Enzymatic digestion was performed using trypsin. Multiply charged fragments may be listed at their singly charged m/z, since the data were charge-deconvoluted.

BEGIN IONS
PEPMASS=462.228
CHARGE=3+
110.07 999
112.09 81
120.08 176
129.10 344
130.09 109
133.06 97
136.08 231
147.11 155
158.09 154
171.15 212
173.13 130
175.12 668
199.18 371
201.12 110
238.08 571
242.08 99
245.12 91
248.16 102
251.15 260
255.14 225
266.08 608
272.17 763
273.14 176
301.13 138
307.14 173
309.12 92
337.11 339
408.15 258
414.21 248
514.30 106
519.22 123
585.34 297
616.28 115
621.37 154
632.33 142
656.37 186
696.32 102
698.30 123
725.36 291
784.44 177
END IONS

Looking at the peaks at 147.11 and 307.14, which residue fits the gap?
The two peaks differ by 160.03; this matches cysteine (C) with carbamidomethylation, residue mass 160.03.

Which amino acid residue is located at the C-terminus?
It is lysine (K).

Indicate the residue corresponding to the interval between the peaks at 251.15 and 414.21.
The residue matching the gap of 163.06 is tyrosine (Y), residue mass 163.06.

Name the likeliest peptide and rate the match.
LHYLQNPPDC[+57.0215]K, 99%

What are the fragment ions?
imm H	110.07
y1-H2O	129.10
y1-NH3	130.09
imm Y	136.08
y1	147.11
b2	251.15
b4-H2O²⁺	255.14
y2	307.14
b3	414.21
y4	519.22
y5	616.28